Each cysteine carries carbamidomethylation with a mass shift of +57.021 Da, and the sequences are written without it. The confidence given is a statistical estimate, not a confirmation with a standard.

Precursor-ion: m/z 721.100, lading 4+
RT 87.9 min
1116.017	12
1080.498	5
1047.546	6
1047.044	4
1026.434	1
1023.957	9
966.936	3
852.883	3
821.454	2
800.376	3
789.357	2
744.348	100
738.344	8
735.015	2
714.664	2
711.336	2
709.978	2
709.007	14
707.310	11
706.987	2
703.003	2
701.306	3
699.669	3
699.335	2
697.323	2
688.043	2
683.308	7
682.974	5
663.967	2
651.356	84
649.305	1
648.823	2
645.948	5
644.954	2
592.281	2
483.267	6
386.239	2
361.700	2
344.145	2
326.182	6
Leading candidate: RPGTGGGYRM[+15.9949]DGWGGPEELGLAPAPNPR, about even, 60%
Measured neutral mass: 2880.371 Da
Annotated peaks:
1116.017	12 b22^2
1080.498	5 b21^2
1047.546	6 ?
1047.044	4 ?
1026.434	1 ?
1023.957	9 b20^2
966.936	3 ?
852.883	3 ?
821.454	2 ?
800.376	3 b24^3
789.357	2 ?
744.348	100 b22^3
738.344	8 ?
735.015	2 ?
714.664	2 ?
711.336	2 ?
709.978	2 ?
709.007	14 ?
707.310	11 ?
706.987	2 ?
703.003	2 ?
701.306	3 ?
699.669	3 ?
699.335	2 ?
697.323	2 ?
688.043	2 ?
683.308	7 b20^3 M+1
682.974	5 b20^3
663.967	2 b19^3
651.356	84 y6
649.305	1 ?
648.823	2 ?
645.948	5 ?
644.954	2 ?
592.281	2 ?
483.267	6 y4
386.239	2 ?
361.700	2 y7^2
344.145	2 ?
326.182	6 y6^2

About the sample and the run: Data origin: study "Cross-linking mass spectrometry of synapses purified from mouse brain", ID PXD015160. The analysed material came from Mus musculus. Conditions of this sample: material: hippocampal synaptosomes; treatment: DSSO cross-linking. enzyme=trypsin. Acquisition: CID on LTQ Orbitrap.